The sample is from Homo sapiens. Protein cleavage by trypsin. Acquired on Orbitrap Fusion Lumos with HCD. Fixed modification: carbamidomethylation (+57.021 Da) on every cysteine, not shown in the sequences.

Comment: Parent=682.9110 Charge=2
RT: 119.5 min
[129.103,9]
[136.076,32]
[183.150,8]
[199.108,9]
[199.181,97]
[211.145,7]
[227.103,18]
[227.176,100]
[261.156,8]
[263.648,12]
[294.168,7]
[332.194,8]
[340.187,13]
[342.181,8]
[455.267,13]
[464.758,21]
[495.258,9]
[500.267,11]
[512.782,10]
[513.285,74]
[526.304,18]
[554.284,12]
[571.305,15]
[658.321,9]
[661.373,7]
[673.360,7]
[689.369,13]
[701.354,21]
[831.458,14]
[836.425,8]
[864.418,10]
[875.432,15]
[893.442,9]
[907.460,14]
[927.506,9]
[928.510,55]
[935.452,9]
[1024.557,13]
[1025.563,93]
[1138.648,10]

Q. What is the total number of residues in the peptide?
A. It has 12 residues.

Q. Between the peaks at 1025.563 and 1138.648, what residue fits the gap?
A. Gap: 113.085 | Match: leucine or isoleucine (L/I) | Residue mass: 113.084

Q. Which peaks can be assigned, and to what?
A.
mz,ion
500.267,y4+
571.305,y5+ +A
831.458,y7+ +FL
928.510,y8+ +P
464.758,y8++
1025.563,y9+ +P
513.285,y9++
1138.648,y10+ +I
227.176,b2+ +II
199.181,a2+
183.150,int. IP-CO
211.145,int. IP
342.181,int. PPF
455.267,int. IPPF
495.258,int. FLAY
526.304,int. PPFLA
689.369,int. PPFLAY
136.076,imm. Y

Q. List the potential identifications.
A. IIIPPFLAYGEK[Label:2H(4)] (0.99)

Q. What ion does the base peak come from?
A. Ion b2+ is the peak at m/z 227.176: the first 2 residues (II), charge 1+.